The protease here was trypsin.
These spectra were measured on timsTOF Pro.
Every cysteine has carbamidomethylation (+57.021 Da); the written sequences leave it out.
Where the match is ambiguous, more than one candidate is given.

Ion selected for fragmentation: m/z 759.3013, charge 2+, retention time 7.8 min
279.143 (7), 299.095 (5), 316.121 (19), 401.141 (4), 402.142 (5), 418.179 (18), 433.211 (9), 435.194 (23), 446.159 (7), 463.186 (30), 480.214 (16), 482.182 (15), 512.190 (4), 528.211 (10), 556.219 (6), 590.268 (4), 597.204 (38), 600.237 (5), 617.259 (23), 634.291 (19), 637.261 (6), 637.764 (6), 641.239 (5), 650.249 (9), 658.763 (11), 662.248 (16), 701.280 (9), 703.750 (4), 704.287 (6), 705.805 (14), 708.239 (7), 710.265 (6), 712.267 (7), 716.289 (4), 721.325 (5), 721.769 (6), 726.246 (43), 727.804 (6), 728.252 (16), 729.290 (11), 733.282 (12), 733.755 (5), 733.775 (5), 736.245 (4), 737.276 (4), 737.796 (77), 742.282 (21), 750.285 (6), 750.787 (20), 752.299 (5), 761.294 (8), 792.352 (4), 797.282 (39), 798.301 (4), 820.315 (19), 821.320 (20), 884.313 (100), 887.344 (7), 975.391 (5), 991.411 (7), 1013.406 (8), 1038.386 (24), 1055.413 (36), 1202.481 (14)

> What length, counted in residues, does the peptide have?
It contains 12 residues.

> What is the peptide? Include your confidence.
* SNNFK[Carbamyl]SAEDCM[Oxidation]R: fairly confident, 90%

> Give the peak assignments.
884.313 y7 | 726.246 y5 | 797.282 y6 | 597.204 y4 | 1055.413 y8 | 463.186 b4 | 1038.386 y8-NH3 | 617.259 b5-NH3 | 435.194 a4 | 821.320 y7-CH4SO isotope | 750.787 precursor-NH3++ | 820.315 y7-CH4SO | 316.121 b3 | 634.291 b5 | 418.179 y3-CH4SO | 662.248 y5-CH4SO | 482.182 y3 | 1202.481 y9 | 733.282 y6-CH4SO | 658.763 y10++ | 528.211 y8++ | 650.249 y10-NH3++ | 446.159 b4-NH3 | 991.411 y8-CH4SO | 708.239 y5-H2O | 704.287 b6-NH3 | 721.325 b6 | 299.095 b3-NH3 | 792.352 b7

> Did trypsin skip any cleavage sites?
No missed cleavages.